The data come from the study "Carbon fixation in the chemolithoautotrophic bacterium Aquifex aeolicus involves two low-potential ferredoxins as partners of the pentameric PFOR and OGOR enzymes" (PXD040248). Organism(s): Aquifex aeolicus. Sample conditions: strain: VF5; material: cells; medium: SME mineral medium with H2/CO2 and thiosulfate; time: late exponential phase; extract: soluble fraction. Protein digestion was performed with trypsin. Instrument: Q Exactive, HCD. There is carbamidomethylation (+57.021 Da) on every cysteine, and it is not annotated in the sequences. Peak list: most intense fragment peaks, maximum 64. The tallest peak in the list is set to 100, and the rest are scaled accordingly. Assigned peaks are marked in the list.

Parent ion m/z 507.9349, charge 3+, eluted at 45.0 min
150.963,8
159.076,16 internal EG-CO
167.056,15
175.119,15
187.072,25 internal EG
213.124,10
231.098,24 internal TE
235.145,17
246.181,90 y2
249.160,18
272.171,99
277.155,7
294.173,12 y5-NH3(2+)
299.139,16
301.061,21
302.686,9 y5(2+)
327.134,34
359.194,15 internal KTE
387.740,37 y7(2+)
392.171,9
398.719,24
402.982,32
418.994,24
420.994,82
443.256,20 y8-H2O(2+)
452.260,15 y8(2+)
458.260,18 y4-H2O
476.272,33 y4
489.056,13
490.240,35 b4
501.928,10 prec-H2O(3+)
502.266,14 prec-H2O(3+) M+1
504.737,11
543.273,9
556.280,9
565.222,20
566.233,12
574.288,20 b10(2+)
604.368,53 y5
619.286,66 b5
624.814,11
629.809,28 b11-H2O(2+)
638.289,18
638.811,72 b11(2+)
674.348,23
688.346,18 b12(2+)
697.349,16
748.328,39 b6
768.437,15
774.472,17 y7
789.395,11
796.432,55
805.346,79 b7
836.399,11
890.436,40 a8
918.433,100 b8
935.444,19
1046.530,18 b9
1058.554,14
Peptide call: GRFEEEGIKTEVK
ID confidence: 0.99
PTMs: none | Elemental formula: C66H108N18O23 | Calculated mass: 1520.7835 Da | Precursor error: -0.4 ppm | Matched intensity: 57% | Bond coverage: 9 of 12 | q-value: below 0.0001 | Protein match: UspA domain-containing protein (aq_855, O67022) | Location: 224-236 | Order not fixed by the main ion series: G1-E4